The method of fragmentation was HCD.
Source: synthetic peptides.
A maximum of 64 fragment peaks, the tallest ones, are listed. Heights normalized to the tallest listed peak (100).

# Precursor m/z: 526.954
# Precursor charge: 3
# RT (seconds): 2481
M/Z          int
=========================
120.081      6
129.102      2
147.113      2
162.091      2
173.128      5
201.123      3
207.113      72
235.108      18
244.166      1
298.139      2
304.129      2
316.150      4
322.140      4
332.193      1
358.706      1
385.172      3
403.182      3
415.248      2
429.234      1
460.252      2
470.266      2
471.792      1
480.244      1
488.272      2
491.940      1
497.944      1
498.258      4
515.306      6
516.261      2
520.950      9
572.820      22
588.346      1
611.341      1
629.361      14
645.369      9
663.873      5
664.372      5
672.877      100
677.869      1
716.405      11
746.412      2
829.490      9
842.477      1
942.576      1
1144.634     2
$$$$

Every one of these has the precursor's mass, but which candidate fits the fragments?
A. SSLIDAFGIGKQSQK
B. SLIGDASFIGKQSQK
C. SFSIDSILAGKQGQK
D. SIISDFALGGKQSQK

Answer: C (SFSIDSILAGKQGQK). A count of matched b and y ions gives 3 for A, 3 for B, 19 for C and 4 for D.

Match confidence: 0.99
Fragment ions: 120.08 = imm. F | 129.10 = y(1)-H2O | 147.11 = y(1) | 173.13 = internal SI-CO | 201.12 = internal SI | 207.11 = a(2) | 235.11 = b(2) | 298.14 = internal SID-H2O | 304.13 = b(3)-H2O | 316.15 = internal SID | 322.14 = b(3) | 332.19 = y(3) | 358.71 = y(7)++ | 403.18 = internal SIDS | 415.25 = y(8)++ | 429.23 = internal IDSI | 460.25 = y(4) | 471.79 = y(9)++ | 497.94 = y(14)+++ | 515.31 = y(10)++ | 520.95 = precursor-H2O+++ | 572.82 = y(11)++ | 588.35 = y(5) | 629.36 = y(12)++ | 645.37 = y(6) | 663.87 = y(13)-H2O++ | 664.37 = y(13)-H2O++ M+1 | 672.88 = y(13)++ | 716.41 = y(7) | 746.41 = y(14)++ | 829.49 = y(8) | 942.58 = y(9) | 1144.63 = y(11)